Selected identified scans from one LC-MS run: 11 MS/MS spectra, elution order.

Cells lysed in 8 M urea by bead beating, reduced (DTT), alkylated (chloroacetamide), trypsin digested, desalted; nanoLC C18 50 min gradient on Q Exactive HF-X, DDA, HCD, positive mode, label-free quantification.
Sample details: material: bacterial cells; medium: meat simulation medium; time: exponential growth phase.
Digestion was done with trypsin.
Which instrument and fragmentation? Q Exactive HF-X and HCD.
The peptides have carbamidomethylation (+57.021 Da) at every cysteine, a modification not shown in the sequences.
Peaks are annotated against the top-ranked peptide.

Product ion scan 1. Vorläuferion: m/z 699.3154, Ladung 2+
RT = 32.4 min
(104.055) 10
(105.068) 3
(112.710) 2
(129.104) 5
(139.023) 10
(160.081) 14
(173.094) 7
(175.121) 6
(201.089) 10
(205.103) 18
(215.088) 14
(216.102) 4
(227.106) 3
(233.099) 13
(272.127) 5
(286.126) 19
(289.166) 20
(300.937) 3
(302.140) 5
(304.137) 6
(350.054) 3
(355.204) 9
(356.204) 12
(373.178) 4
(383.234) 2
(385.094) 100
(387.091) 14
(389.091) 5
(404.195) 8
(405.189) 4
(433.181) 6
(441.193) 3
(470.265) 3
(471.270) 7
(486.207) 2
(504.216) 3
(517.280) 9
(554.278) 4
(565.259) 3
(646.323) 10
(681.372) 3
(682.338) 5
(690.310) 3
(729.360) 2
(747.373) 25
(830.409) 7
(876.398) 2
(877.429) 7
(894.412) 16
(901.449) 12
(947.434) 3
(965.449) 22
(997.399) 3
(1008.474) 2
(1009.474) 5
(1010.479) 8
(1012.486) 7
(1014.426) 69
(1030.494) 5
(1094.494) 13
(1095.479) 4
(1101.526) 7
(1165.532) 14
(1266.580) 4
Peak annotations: y(1) +R 175.121, y(2) +N 289.166, y(3) +D 404.195, y(4) +L 517.280, y(5) +E 646.323, y(6) +T 747.373, y(7) +M[Oxidation] 894.412, y(8) +A 965.449, y(9) +E 1094.494, y(10) +A 1165.532, y(11) +T 1266.580, b(2) +MT 233.099, b(3) +A 304.137, b(4) +E 433.181, b(5) +A 504.216, y(6)-H2O 729.360, y(7)-CH4SO 830.409, y(7)-H2O 876.398, y(8)-CH4SO 901.449, y(8)-H2O 947.434, y(9)-CH4SO 1030.494, y(10)-CH4SO 1101.526, b(2)-H2O 215.088, b(3)-H2O 286.126, b(5)-H2O 486.207, a(2) 205.103, a(4) 405.189, p-H2O++ 690.310, internal AEA 272.127, internal TAE 302.140, internal TAEA 373.178, imm M 104.055
Shortlist:
- MTAEAM[Oxidation]TELDNR - 0.99
Mods: oxidation on M6

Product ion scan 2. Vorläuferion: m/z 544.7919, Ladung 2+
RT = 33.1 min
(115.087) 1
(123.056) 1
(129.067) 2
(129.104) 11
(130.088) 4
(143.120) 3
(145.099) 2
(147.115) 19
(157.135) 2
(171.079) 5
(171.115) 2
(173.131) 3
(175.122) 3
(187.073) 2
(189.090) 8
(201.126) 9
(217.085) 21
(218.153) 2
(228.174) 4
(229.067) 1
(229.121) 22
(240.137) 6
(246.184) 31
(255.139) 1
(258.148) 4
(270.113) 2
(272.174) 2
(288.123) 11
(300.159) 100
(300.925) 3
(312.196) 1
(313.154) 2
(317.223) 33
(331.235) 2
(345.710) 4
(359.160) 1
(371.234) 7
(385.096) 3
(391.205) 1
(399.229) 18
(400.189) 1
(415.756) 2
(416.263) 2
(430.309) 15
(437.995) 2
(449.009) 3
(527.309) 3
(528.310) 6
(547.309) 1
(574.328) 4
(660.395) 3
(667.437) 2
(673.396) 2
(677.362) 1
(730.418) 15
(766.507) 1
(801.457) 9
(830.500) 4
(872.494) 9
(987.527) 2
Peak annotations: y(1) +K 147.115, y(2) +A 218.153, y(3) +L 331.235, y(5) +NE 574.328, y(6) +V 673.396, y(7) +G 730.418, y(8) +A 801.457, y(9) +A 872.494, y(10) +D 987.527, b(2) +TD 217.085, b(3) +A 288.123, b(4) +A 359.160, y(1)-H2O 129.104, y(1)-NH3 130.088, y(2)-NH3 201.126, b(3)-H2O 270.113, a(2) 189.090, internal GVNE 400.189
Shortlist:
- TDAAGVNELAK - 0.99
Mods: none

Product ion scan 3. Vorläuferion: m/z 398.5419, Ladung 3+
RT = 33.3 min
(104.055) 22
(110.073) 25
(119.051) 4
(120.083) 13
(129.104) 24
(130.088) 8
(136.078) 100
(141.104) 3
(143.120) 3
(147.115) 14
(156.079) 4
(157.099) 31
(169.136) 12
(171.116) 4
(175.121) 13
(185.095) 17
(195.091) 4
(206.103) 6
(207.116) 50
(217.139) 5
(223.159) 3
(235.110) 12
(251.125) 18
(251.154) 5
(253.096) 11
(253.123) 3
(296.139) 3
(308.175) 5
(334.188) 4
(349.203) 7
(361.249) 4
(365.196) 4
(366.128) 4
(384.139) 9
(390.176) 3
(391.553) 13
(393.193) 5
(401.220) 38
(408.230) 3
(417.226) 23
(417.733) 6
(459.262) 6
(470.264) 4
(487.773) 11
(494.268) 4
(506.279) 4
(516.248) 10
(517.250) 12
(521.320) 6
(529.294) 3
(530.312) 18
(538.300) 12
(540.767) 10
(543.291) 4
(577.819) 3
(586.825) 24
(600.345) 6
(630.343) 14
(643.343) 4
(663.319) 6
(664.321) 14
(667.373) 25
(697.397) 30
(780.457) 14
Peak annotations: y(1) +K 147.115, y(5) 600.345, y(6) +P 697.397, y(6)++ 349.203, y(7)++ +H 417.733, y(9)++ +MD 540.767, y(1)-H2O 129.104, y(1)-NH3 130.088, a(2) 217.139, imm M 104.055, imm H 110.073
Shortlist:
- LMDHPPENLK - 0.99
Mods: none
Probable second peptide in the scan: YAPSPTGHLHIGNAR/4 at m/z 398.46, with y(1) 175.121, b(2) 235.110, y(4) 417.226, y(5) 530.312, y(6) 667.373, y(7) 780.457

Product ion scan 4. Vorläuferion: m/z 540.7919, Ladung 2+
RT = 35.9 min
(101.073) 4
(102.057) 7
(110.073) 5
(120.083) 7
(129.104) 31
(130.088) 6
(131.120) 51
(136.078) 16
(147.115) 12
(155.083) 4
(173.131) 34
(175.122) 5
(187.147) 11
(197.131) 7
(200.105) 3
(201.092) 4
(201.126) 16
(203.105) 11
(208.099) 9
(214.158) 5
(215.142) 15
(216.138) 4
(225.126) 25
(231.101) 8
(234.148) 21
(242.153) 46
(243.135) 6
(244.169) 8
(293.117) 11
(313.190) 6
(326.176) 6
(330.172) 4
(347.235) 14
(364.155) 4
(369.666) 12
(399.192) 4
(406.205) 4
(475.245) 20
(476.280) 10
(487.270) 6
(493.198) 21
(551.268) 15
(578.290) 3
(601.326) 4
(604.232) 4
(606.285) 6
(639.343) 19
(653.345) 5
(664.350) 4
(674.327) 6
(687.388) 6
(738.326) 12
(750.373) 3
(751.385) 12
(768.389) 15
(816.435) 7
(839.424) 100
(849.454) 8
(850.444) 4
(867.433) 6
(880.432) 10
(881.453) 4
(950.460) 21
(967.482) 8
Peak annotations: y(1) +K 147.115, y(2) +S 234.148, y(3) +I 347.235, y(4) +E 476.280, y(5) +Y 639.343, y(6) +E 768.389, y(7) +A 839.424, y(8) +Q 967.482, b(2) +LQ 242.153, b(3) +A 313.190, y(1)-H2O 129.104, y(1)-NH3 130.088, y(2)-H2O 216.138, y(6)-H2O 750.373, y(8)-NH3 950.460, y(8)-H2O++ 475.245, b(2)-NH3 225.126, a(2) 214.158, internal IS-CO 173.131, internal QA 200.105, internal AE 201.092, internal IS 201.126, internal EI-CO 215.142, internal EI 243.135, internal EY 293.117, internal EIS 330.172, internal AEY 364.155, internal YEI 406.205, internal AEYE 493.198, imm Q 101.073, imm E 102.057, imm Y 136.078
Shortlist:
- LQAEYEISK - 0.99
Mods: none

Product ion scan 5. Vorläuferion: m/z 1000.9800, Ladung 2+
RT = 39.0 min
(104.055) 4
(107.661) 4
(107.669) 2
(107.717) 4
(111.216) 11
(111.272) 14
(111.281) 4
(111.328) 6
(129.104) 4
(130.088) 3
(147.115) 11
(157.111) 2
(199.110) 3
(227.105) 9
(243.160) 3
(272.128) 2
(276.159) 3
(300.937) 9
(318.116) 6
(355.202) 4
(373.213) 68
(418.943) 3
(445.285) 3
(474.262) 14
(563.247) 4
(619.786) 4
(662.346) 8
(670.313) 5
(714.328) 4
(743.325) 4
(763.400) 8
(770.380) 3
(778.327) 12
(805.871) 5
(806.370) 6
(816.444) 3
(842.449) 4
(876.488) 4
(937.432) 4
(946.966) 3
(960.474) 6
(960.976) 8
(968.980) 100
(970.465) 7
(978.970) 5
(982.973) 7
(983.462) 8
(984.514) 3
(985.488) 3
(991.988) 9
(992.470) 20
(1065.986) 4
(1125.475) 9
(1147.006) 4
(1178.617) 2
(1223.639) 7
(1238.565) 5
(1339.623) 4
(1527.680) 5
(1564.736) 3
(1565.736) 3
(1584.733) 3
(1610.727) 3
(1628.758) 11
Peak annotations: y(1) +K 147.115, y(2) +E 276.159, y(3) +P 373.213, y(4) +T 474.262, y(6) +ST 662.346, y(7) +T 763.400, y(8) +I 876.488, y(11) +FAE 1223.639, b(7) 778.327, b(10) +FAE 1125.475, b(10)++ 563.247, b(11) +I 1238.565, b(11)++ 619.786, b(12) +T 1339.623, b(12)++ 670.313, b(15) +STT 1628.758, y(1)-H2O 129.104, y(1)-NH3 130.088, y(3)-H2O 355.202, b(7)-CH4SO 714.328, b(15)-CH4SO 1564.736, b(15)-H2O 1610.727, b(15)-H2O++ 805.871, b(15)-NH3++ 806.370, a(2) 243.160, p-CH4SO++ 968.980, p-NH3++ 992.470, imm M 104.055, b(15)-CH4SO isotope 1565.736
Shortlist:
- RNM[Oxidation]TGSDFAEITSTTPEK - 0.90
Mods: oxidation on M3

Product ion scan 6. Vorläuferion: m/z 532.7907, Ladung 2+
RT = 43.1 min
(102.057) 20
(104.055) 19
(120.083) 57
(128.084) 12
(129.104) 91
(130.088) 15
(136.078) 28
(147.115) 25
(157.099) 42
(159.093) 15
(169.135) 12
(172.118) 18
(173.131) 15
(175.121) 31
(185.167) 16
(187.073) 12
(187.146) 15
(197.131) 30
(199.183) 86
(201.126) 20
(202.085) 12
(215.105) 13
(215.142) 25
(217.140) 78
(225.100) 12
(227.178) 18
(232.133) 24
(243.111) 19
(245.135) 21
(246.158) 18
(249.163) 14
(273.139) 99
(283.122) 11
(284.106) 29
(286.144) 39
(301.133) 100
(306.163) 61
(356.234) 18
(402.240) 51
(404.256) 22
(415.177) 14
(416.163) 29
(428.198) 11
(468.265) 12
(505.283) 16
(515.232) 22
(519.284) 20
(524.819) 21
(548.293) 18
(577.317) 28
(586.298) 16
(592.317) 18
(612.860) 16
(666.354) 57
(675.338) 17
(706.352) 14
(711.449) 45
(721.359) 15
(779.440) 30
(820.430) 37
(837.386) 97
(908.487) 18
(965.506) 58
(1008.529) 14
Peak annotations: y(1) +K 147.115, y(4) +GTV 404.256, y(5) +D 519.284, y(6) +F 666.354, y(7) +I 779.440, y(8) +E 908.487, y(9) +G 965.506, b(2) +VG 157.099, b(3) +E 286.144, y(1)-NH3 130.088, a(2) 129.104, imm E 102.057, imm F 120.083
Shortlist:
- VGEIFDGTVK - 0.99
Mods: none
Probable second peptide in the scan: MIVESPNFK/2 at m/z 532.78, with b(2) 245.135, y(4) 505.283, y(5) 592.317, y(6) 721.359, y(7) 820.430

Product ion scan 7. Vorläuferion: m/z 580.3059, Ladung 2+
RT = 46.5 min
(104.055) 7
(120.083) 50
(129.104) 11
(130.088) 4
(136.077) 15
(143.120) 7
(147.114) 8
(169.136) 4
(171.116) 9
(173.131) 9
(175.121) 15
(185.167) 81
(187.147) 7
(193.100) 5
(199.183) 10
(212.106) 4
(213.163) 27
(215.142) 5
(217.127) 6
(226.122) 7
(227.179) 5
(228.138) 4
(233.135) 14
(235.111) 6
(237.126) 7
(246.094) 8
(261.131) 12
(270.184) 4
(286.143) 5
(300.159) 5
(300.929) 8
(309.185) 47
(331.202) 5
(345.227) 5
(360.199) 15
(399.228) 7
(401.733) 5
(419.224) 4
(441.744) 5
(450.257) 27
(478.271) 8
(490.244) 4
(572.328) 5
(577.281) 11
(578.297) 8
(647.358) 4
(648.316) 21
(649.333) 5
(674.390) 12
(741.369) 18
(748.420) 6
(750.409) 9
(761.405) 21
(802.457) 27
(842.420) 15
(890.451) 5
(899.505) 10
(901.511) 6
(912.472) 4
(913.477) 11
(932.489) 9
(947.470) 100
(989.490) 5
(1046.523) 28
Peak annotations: y(1) +K 147.114, y(5) 578.297, y(6) +Y 741.369, y(7) +T 842.420, y(8) +F 989.490, y(9) +G 1046.523, b(2) +LG 171.116, y(1)-H2O 129.104, y(1)-NH3 130.088, a(2) 143.120, imm F 120.083, imm Y 136.077
Shortlist:
- LGFTYCGTLK - 0.90
Mods: only the fixed ones
Probable second peptide in the scan: IVGELASWER/2 at m/z 580.32, with y(1) 175.121, b(2) 213.163, b(3) 270.184, b(4) 399.228, y(3) 490.244, y(4) 577.281, y(5) 648.316, y(6) 761.405, y(7) 890.451, y(8) 947.470

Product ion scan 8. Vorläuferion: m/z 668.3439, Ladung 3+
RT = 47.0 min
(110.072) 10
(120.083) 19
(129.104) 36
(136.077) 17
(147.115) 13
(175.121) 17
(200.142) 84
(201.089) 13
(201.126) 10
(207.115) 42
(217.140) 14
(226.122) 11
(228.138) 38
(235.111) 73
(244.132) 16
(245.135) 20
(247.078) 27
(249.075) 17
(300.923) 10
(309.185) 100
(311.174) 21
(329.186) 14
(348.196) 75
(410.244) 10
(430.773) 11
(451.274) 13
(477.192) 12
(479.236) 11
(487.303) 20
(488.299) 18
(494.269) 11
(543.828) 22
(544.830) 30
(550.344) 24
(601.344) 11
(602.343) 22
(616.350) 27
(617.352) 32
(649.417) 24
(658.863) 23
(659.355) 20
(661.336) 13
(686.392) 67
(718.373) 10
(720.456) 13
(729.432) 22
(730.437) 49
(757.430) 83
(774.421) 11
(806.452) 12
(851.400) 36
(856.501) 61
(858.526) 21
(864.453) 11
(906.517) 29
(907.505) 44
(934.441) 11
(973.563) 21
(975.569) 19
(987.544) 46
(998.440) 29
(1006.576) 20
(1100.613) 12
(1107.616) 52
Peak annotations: y(1) +K 147.115, y(4) +FAE 494.269, y(8) 851.400, y(9) +M[Oxidation] 998.440, b(4) 451.274, b(5) +V 550.344, b(6) +V 649.417, b(7) +A 720.456, b(9) +EG 906.517, y(1)-H2O 129.104, y(3)-H2O 329.186, y(9)-CH4SO 934.441, imm H 110.072, imm F 120.083
Shortlist:
- HSLIVVAEGVM[Oxidation]GGNEFAEK - 0.90
Mods: oxidation on M11
Probable second peptide in the scan: NITVTTTFGPGVK/2 at m/z 667.88, with b(2) 228.138, y(8) 806.452, y(9) 907.505, y(10) 1006.576, y(11) 1107.616

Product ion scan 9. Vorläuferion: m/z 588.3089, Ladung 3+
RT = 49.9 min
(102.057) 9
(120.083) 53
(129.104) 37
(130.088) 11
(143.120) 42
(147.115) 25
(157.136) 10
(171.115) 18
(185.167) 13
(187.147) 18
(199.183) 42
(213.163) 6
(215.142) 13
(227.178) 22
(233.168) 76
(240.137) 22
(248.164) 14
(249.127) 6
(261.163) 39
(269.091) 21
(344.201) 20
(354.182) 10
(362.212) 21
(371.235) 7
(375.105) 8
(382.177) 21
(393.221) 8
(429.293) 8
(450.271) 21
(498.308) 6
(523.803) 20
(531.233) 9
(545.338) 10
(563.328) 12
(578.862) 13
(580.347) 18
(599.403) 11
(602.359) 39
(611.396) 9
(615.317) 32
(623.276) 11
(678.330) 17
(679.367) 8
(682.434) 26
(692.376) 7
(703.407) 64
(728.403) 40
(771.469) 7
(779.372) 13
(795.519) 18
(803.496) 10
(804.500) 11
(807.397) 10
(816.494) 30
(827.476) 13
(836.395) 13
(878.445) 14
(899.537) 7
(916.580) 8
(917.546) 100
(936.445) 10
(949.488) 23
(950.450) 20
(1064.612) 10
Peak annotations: y(1) +K 147.115, y(3) +M[Oxidation]V 393.221, y(5) +GL 563.328, y(6) +E 692.376, y(7) +D 807.397, y(8) +E 936.445, b(5) 615.317, b(6) +I 728.403, b(7) +V 827.476, y(1)-H2O 129.104, y(1)-NH3 130.088, imm E 102.057
Shortlist:
- TRLDEIVEDEGLM[Oxidation]VK - 0.90
Mods: oxidation on M13

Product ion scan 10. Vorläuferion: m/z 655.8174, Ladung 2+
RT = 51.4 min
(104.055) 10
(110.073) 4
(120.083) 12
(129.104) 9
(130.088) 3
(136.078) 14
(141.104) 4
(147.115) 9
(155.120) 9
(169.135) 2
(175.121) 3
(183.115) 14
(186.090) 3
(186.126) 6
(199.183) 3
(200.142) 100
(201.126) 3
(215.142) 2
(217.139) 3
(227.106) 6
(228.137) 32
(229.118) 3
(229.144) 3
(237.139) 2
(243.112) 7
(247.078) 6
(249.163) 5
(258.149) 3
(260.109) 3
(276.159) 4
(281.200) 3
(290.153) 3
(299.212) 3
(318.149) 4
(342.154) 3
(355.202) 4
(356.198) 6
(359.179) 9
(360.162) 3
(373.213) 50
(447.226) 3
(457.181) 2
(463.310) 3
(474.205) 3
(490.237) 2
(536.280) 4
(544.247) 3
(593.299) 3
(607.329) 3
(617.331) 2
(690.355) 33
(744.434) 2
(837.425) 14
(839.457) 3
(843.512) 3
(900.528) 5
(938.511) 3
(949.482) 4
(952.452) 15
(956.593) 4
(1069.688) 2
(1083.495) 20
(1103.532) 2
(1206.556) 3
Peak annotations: y(1) +K 147.115, y(2) +E 276.159, y(3) +P 373.213, y(4) +Y 536.280, y(5) +G 593.299, y(6) +P 690.355, y(7) +F 837.425, y(8) +D 952.452, y(9) +M 1083.495, b(2) +NL 228.137, b(3) +M 359.179, b(4) +D 474.205, y(1)-H2O 129.104, y(1)-NH3 130.088, y(2)-H2O 258.149, y(3)-H2O 355.202, b(3)-NH3 342.154, b(4)-NH3 457.181, a(2) 200.142, internal PE 227.106, internal MD 247.078, internal PGY 318.149, internal LMD 360.162, internal PGYPE 544.247, imm M 104.055, imm F 120.083, imm Y 136.078
Shortlist:
- NLMDFPGYPEK - 0.99
Mods: none

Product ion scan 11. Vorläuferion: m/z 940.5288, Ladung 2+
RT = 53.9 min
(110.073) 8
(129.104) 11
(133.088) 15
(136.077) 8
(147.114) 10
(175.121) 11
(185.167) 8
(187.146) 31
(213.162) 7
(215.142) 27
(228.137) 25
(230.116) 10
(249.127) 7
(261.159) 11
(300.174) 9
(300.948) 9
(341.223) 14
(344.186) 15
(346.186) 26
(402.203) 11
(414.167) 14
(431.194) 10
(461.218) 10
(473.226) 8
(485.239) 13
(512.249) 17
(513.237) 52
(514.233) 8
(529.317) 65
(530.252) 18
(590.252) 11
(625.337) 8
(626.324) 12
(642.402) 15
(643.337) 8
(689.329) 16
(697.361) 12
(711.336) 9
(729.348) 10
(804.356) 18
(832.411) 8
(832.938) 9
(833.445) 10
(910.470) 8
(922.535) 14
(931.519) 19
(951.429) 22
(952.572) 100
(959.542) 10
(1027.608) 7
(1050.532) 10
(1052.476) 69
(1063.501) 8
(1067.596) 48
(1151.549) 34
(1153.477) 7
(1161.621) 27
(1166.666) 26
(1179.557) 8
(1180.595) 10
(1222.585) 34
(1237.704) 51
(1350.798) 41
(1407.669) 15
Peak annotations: y(1) +R 175.121, y(5) 529.317, y(6) +I 642.402, y(9) +PNV 952.572, y(10) +D 1067.596, y(11) +V 1166.666, y(12) +A 1237.704, y(13) +I 1350.798, b(2) +QT 230.116, b(4) +SN 431.194, b(4)-NH3 414.167, b(5)-H2O 512.249, b(5)-NH3 513.237, b(6)-H2O 625.337, b(6)-NH3 626.324, b(7)-NH3 697.361, b(9)-H2O 910.470, p-H2O++ 931.519, internal VI-CO 185.167, internal VI 213.162, internal TSNV 402.203
Shortlist:
- QTSNVIAVDPNVIPLGSR - 0.99
Mods: none
Probable second peptide in the scan: TLEEGQAVTFDVEDGNR/2 at m/z 940.45, with b(2) 215.142, b(3) 344.186, y(3) 346.186, y(4) 461.218, b(4) 473.226, b(5) 530.252, y(6) 689.329, b(7) 729.348, y(7) 804.356, y(8) 951.429, y(9) 1052.476, y(10) 1151.549, y(11) 1222.585, y(13) 1407.669